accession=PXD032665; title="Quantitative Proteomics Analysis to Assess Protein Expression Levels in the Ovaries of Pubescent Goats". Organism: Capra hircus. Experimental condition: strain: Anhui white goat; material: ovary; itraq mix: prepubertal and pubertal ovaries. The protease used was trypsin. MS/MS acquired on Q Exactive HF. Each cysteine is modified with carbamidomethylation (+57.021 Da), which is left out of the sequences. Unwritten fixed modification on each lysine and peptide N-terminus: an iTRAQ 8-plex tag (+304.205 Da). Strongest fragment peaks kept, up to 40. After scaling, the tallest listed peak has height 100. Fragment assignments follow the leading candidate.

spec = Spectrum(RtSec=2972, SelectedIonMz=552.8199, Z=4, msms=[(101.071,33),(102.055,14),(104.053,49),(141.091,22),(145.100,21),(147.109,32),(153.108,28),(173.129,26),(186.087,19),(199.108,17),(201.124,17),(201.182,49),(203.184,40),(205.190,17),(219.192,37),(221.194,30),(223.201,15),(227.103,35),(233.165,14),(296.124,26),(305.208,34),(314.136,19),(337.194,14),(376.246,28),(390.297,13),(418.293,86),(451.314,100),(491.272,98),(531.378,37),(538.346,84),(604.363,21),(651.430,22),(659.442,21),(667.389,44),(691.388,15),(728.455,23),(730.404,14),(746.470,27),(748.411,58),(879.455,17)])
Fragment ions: {"imm. Q": 101.071, "imm. E": 102.055, "PES-H2O internal": 296.124, "PES internal": 314.136, "a1": 390.297, "b1": 418.293, "y1": 451.314, "b2": 531.378, "b3": 659.442, "y3": 667.389, "b4-H2O": 728.455, "b4": 746.470}
First choice: LLQSIGQAPESISEK [90%]
Modifications: only the fixed ones
Chemical formula: C83[13C]14H166N24[15N]2O31
Monoisotopic mass: 2207.2623 Da
Intensity explained: 34%
Cleavages seen: 6 of 14
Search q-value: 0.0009
Neutral mass: 2207.250 Da
Residues the ladder does not order: I5-I12, S13-E14
Probably mixed in: ADLSGMSGASDLFISK, 4+, precursor 552.55. Ions: b2 491.272, y2 538.346, y3 651.430, b4 691.388, b5 748.411, b6 879.455